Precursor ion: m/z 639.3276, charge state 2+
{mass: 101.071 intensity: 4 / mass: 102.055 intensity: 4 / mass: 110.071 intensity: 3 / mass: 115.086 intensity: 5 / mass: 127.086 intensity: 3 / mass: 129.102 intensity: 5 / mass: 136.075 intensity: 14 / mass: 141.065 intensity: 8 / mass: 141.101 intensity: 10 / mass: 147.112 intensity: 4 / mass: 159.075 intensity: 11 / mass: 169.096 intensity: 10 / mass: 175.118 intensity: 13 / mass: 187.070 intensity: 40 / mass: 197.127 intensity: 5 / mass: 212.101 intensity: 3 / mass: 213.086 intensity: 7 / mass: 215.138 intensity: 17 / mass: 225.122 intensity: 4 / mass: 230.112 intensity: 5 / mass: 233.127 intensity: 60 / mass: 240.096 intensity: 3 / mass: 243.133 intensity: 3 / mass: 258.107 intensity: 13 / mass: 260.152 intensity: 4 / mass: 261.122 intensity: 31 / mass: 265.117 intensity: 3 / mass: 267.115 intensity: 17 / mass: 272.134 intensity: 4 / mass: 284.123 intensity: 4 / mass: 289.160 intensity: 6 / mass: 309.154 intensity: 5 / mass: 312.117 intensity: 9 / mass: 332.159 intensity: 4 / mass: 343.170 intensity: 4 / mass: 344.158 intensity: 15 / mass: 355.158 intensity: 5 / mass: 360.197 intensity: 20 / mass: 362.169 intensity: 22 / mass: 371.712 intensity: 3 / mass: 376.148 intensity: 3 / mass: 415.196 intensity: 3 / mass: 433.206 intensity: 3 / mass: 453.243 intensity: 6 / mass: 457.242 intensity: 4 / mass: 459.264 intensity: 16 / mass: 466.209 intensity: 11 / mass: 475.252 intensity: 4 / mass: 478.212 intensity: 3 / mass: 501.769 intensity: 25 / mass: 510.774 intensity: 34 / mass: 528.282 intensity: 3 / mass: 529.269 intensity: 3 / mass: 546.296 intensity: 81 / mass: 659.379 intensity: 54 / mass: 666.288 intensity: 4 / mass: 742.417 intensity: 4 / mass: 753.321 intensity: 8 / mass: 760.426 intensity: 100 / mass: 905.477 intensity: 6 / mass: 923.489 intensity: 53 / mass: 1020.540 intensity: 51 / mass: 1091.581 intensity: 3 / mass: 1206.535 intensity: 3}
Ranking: {"ADAPYTLSVANR": "secure, 99%"}
Modified residues: none; Monoisotopic mass: 1276.6412 Da; Intensity explained: 86%; Cleavages seen: 10 of 11; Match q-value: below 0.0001; Protein: Serpin B6 (LOC115569722, A0A671Z2S3); Protein's organism: Sparus aurata
Peak annotations: 136.075 [immonium Y], 141.101 [internal AP-CO], 159.075 [a2], 169.096 [internal AP], 175.118 [y1], 187.070 [b2], 197.127 [internal TL-H2O], 215.138 [internal TL], 230.112 [a3], 233.127 [internal PY-CO], 240.096 [b3-H2O], 258.107 [b3], 261.122 [internal PY], 265.117 [internal YT], 272.134 [y2-NH3], 284.123 [internal DAP], 289.160 [y2], 332.159 [internal APY], 343.170 [y3-NH3], 344.158 [internal PYT-H2O], 355.158 [b4], 360.197 [y3], 362.169 [internal PYT], 371.712 [y7-H2O^2], 433.206 [internal APYT], 453.243 [y8-H2O^2], 459.264 [y4], 475.252 [internal PYTL], 501.769 [y9-H2O^2], 510.774 [y9^2], 528.282 [y5-H2O], 529.269 [y5-NH3], 546.296 [y5], 659.379 [y6], 742.417 [y7-H2O], 760.426 [y7], 905.477 [y8-H2O], 923.489 [y8], 1020.540 [y9], 1091.581 [y10]

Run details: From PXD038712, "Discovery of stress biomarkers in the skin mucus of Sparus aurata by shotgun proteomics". Sample: Sparus aurata. Conditions of this sample: material: skin mucus; treatment: hypoxia. Proteolysis: trypsin. The instrument used was Q Exactive.